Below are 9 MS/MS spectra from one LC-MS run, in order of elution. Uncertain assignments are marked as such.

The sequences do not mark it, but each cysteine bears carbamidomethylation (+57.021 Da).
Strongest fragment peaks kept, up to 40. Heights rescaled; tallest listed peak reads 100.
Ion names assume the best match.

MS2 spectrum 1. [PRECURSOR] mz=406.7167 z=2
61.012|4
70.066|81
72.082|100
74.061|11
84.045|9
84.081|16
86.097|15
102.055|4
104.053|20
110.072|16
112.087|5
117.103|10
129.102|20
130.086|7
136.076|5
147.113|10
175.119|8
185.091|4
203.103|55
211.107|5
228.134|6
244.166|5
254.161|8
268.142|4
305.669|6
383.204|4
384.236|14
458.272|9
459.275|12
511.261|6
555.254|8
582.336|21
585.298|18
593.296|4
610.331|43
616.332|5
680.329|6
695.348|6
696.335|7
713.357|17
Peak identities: 147.11 = y1; 610.33 = y6; 305.67 = y6^2; 203.10 = b2; 129.10 = y1-H2O; 130.09 = y1-NH3; 593.30 = y6-NH3; 185.09 = b2-H2O; 74.06 = a1; 70.07 = imm(P); 84.08 = imm(K-NH3); 110.07 = imm(H)
Call: TTAPSHAK
Confidence: weak, 60%
Other contenders: none close

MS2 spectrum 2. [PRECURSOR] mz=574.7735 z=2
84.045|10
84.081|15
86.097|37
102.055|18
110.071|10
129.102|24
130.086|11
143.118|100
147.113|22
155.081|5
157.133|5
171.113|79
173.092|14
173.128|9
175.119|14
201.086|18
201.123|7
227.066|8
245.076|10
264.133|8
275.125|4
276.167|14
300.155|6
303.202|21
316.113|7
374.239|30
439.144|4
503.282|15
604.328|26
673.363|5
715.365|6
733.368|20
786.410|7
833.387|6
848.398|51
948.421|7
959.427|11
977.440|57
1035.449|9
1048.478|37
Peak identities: 147.11 = y1; 673.36 = y6; 833.39 = y7; 948.42 = y8; 1035.45 = y9; 201.12 = b2; 129.10 = y1-H2O; 130.09 = y1-NH3; 173.13 = a2; 84.05 = imm(Q-NH3); 84.08 = imm(K-NH3); 86.10 = imm(L/I)
Call: LSDCNNQGLK
Confidence: strong, 90%
Other contenders: none close
Molecular formula: C45H77N15O18S
Mass error: +2.8 ppm
Explained intensity: 21%
From protein: E3 ubiquitin ligase Rnf157 (Rnf157, Q3TEL6)

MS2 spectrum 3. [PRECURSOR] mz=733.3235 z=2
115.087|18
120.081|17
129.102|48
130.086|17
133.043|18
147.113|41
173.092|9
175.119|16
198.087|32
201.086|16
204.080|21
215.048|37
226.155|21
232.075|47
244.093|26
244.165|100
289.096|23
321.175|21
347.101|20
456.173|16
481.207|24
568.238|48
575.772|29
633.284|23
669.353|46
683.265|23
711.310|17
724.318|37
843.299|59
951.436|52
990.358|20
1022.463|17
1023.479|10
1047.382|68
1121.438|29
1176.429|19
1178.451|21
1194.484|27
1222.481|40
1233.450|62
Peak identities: 175.12 = y1; 951.44 = y8; 1022.46 = y9; 1194.48 = b11; 724.32 = precursor-H2O^2; 120.08 = imm(F); 133.04 = imm(C(cam))
Call: QEGEAVCADFSPR
Confidence: weak, 50%
Other contenders: none close

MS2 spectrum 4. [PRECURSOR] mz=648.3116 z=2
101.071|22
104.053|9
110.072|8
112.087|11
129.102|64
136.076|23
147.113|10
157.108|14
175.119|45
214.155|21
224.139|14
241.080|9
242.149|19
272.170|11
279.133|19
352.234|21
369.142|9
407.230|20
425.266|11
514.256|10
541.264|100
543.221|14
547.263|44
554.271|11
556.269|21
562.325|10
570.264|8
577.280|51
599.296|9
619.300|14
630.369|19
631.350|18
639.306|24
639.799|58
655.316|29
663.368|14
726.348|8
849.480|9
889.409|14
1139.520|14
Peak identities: 175.12 = y1; 570.26 = y4; 1139.52 = y10; 655.32 = b6; 726.35 = b7; 889.41 = b8; 157.11 = y1-H2O; 639.31 = precursor-H2O^2; 639.80 = precursor-NH3^2; 101.07 = imm(Q); 104.05 = imm(M); 112.09 = imm(R-NH3); 136.08 = imm(Y)
Call: RPQSADAYMTR
Confidence: very strong, 99%
Other contenders: none close
Molecular formula: C53H86N18O18S
Mass error: -0.1 ppm
Explained intensity: 33%
From protein: WD repeat-containing protein 47 (Wdr47, Q8CGF6)

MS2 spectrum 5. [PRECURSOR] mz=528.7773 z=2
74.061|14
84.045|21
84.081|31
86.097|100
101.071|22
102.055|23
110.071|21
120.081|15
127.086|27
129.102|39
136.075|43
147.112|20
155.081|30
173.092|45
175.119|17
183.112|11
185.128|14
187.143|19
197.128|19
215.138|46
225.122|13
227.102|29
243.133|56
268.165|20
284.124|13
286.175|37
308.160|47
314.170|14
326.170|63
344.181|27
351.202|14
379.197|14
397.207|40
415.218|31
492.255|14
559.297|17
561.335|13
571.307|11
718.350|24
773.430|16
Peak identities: 147.11 = y1; 559.30 = y5; 773.43 = y7; 155.08 = b2; 284.12 = b3; 129.10 = y1-H2O; 127.09 = a2; 326.17 = int ETL-H2O; 344.18 = int ETL; 74.06 = imm(T); 84.05 = imm(E-H2O); 84.08 = imm(K-NH3); 86.10 = imm(L/I); 102.06 = imm(E); 110.07 = imm(H); 120.08 = imm(F)
Call: GPETLFAGHK
Confidence: strong, 90%
Other contenders: none close
Molecular formula: C48H73N13O14
Mass error: +0.1 ppm
Explained intensity: 44%

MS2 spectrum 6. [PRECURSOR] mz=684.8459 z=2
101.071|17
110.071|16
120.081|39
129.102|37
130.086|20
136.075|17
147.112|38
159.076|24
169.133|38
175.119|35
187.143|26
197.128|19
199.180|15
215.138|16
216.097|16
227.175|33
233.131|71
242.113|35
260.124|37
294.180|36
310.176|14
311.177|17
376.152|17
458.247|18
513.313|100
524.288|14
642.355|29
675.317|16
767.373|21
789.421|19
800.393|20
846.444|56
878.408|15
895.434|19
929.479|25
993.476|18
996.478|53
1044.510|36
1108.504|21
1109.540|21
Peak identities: 147.11 = y1; 294.18 = y2; 524.29 = y4; 767.37 = y6; 895.43 = y7; 996.48 = y8; 159.08 = b2; 260.12 = b3; 129.10 = y1-H2O; 130.09 = y1-NH3; 878.41 = y7-NH3; 242.11 = b3-H2O; 101.07 = imm(Q); 120.08 = imm(F)
Call: TGTLTQNEMVFK
Confidence: very strong, 99%
Other contenders: none close
Molecular formula: C59H97N15O20S
Mass error: +1.3 ppm
Explained intensity: 36%

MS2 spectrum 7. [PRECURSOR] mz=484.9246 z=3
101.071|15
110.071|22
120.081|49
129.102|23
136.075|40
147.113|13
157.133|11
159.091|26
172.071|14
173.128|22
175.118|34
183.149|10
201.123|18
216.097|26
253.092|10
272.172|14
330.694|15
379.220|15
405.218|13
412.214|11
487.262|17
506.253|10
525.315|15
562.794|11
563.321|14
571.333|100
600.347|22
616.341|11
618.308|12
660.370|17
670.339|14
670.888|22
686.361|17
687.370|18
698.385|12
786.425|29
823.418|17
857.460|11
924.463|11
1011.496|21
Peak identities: 175.12 = y1; 571.33 = y4; 686.36 = y5; 823.42 = y6; 412.21 = y6^2; 924.46 = y7; 1011.50 = y8; 506.25 = y8^2; 562.79 = y9^2; 670.34 = y11^2; 201.12 = b2; 618.31 = y10-NH3^2; 173.13 = a2; 216.10 = int SQ; 253.09 = int HD; 101.07 = imm(Q); 110.07 = imm(H); 159.09 = imm(W)
Call: LSQLSTHDPLWR
Confidence: very strong, 99%
Other contenders: none close
Molecular formula: C65H101N19O19
Mass error: -0.1 ppm
Explained intensity: 49%
From protein: F-box only protein 3 (Fbxo3, Q9DC63)

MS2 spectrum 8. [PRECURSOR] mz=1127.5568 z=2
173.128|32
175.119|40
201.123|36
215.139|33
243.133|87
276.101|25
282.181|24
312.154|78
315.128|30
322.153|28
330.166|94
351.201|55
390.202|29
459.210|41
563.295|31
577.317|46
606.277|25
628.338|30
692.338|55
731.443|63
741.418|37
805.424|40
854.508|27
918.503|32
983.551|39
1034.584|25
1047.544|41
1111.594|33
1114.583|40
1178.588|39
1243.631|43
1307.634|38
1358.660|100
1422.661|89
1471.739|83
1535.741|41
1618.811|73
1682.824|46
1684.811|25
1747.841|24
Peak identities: 175.12 = y1; 322.15 = y2; 563.30 = y4; 692.34 = y5; 805.42 = y6; 918.50 = y7; 1047.54 = y8; 1178.59 = y9; 1307.63 = y10; 1422.66 = y11; 1535.74 = y12; 1682.82 = y13; 243.13 = b2; 330.17 = b3; 628.34 = y5-CH4SO; 741.42 = y6-CH4SO; 854.51 = y7-CH4SO; 983.55 = y8-CH4SO; 1114.58 = y9-CH4SO; 1243.63 = y10-CH4SO; 1358.66 = y11-CH4SO; 1471.74 = y12-CH4SO; 1618.81 = y13-CH4SO; 312.15 = b3-H2O; 215.14 = a2; 173.13 = int SL-CO; 201.12 = int SL; 390.20 = int LEF; 459.21 = int ESLE
Call: IESLEFLDEMELLEQLM(+15.99)R
Confidence: very strong, 99%
Other contenders: none close
Molecular formula: C98H160N22O34S2
Mass error: +3.6 ppm
Explained intensity: 79%
From protein: Leucine carboxyl methyltransferase 1 (Lcmt1, A2RTH5)

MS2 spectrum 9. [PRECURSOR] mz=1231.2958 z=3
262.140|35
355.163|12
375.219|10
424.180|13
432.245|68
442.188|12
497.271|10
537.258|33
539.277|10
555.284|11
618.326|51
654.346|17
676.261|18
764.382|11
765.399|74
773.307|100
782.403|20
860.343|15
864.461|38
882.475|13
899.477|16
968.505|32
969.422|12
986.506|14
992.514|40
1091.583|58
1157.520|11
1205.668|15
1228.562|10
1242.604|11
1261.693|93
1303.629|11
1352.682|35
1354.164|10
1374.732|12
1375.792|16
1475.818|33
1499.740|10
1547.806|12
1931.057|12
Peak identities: nothing assigned
Call: no reliable match

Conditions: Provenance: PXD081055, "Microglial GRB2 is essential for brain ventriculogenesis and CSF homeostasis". The sample was sourced from Mus musculus. Sample details: material: whole brain; genotype: microglia-specific Grb2 knockout (Cx3cr1-Cre Grb2 fl/fl); health: hydrocephalus. The protease used was trypsin. The instrument in this experiment was Q Exactive Plus; ions were fragmented by HCD.